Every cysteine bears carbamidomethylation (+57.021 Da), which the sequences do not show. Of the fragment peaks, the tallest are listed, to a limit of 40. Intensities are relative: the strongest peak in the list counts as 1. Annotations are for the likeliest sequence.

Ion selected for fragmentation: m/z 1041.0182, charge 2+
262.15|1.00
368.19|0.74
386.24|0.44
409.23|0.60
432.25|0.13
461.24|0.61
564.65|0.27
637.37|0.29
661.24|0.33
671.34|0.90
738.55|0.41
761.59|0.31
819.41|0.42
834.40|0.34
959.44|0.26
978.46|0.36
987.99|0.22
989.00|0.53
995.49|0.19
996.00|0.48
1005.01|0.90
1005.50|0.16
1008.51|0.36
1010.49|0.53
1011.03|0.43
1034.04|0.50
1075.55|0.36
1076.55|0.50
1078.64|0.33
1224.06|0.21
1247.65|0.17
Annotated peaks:
262.15  y2 +SR
461.24  y5 +AAG
834.40  b9
1247.65  b13
Possible sequences: {"GGDSFAVLSRSLGAQSSAAGSR": "60%"}

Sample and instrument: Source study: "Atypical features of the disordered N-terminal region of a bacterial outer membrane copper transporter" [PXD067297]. The sample derives from Caulobacter vibrioides NA1000. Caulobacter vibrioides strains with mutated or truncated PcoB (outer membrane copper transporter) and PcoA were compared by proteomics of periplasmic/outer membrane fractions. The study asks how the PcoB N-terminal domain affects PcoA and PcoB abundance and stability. Conditions of this sample: strain: NA1000; medium: PYE. Proteins were cut into peptides with trypsin. The instrument used was timsTOF Pro.